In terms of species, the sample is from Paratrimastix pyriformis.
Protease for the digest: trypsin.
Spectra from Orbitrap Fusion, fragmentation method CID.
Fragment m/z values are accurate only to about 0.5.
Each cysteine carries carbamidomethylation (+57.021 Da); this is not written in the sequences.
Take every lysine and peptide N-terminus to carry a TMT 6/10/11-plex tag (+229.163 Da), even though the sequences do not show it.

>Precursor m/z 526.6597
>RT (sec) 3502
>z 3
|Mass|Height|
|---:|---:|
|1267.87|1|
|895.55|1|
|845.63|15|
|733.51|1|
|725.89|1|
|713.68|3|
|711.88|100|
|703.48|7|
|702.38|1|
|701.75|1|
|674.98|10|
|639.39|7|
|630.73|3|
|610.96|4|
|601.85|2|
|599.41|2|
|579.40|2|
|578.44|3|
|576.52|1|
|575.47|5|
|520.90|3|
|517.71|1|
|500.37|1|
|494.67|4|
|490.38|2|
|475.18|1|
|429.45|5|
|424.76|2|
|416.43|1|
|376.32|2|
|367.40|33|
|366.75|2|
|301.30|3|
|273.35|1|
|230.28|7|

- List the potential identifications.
  1) AQVAMDKK | almost certain

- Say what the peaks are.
  301.30 = b1, 367.40 = y2++, 376.32 = y1, 429.45 = b2, 490.38 = y4++, 520.90 = parent-H2O+++, 575.47 = y6++, 599.41 = b4, 639.39 = y7++, 845.63 = b6

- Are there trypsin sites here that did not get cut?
  Total missed: 1 (after K7).